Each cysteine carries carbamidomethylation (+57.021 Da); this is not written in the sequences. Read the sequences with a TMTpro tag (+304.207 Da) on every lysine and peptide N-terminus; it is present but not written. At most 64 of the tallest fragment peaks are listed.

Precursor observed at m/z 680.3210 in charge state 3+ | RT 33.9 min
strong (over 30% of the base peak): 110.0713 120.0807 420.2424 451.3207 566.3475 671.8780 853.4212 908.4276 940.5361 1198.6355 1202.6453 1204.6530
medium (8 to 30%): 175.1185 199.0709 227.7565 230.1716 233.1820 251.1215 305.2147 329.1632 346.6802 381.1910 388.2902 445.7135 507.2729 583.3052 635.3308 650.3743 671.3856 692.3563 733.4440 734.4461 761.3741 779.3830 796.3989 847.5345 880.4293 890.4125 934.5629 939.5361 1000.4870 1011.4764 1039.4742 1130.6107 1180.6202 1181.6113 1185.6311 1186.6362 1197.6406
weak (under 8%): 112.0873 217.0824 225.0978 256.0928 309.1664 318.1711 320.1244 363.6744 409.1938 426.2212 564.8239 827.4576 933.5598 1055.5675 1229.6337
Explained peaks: {"y1 +K": 451.32, "y2 +D": 566.35, "y4 +DD": 796.40, "y5 +G": 853.42, "y6 +F": 1000.49, "b1 +N[+0.9840]": 420.24, "b2 +S": 507.27, "b3 +Q": 635.33, "b4 +G": 692.36, "b5 +S": 779.38, "b6 +E": 908.43, "b7 +M": 1039.47, "b5-H2O": 761.37, "b6-H2O": 890.41, "a6": 880.43, "a7": 1011.48, "int. SE-H2O": 199.07, "int. SE": 217.08, "int. FGD": 320.12, "imm. F": 120.08, "whole tag": 305.21}
Sequences that fit:
1. N[+0.9840]SQGSEMFGDDDK (0.99)
Modified residues: deamidation on N1 | Calculated monoisotopic mass: 2037.9446 Da | Backbone bonds with an ion: 11 of 12 | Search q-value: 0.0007 | Protein: Desmoplakin (DSP, P15924) | Residues: 593-605 | Taxon: Homo sapiens | Neutral mass: 2037.941 Da | Residues whose order the peaks leave open: none

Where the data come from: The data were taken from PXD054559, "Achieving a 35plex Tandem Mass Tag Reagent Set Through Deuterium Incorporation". The biological material was derived from Homo sapiens. Experimental condition: material: cells. Protein digestion was performed with trypsin. Fragmentation was carried out by HCD.